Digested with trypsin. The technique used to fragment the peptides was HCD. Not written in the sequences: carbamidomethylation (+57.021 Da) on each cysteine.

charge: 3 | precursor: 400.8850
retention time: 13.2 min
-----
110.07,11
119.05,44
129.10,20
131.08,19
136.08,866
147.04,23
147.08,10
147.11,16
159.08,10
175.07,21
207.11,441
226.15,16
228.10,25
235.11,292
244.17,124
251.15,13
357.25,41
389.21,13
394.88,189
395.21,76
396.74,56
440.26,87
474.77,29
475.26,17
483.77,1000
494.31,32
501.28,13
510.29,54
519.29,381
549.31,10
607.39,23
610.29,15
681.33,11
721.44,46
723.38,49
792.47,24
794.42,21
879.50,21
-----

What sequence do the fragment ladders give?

Precursor neutral mass is 1199.633 Da (m/z 400.8850, charge state 3+).

y series read C-terminus first; origin at water plus a proton (19.018):
y1 147.11: +128.09 = K
y2 244.17: +97.06 = P
y3 357.25: +113.08 = L/I
y4 494.31: +137.06 = H
y5 607.39: +113.08 = L/I
y6 721.44: +114.05 = N
y7 792.47: +71.03 = A
y8 879.50: +87.03 = S
Step from the last y ion to MH+: 321.14 = unidentified residues

Combined: {321.14}SANLHLPK. These steps give only the mass of each gap. Each L may be isoleucine.

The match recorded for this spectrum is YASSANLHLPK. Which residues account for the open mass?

YAS accounts for the 321.14 gap (calc. 321.132).
Whole peptide: calculated 1199.630 Da, measured 1199.633.

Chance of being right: 99%
Assignments:
110.07: Imm-H
129.10: y1-H2O
131.08: internal AS-CO
136.08: Imm-Y
147.08: internal SS-CO
147.11: y1
159.08: internal AS
175.07: internal SS
207.11: a2
226.15: y2-H2O
235.11: b2
244.17: y2
251.15: internal LH
357.25: y3
394.88: p-H2O+++
395.21: p-NH3+++
396.74: y7++
440.26: y8++
474.77: y9-H2O++
475.26: y9-NH3++
483.77: y9++
494.31: y4
510.29: y10-H2O++
519.29: y10++
607.39: y5
721.44: y6
792.47: y7
879.50: y8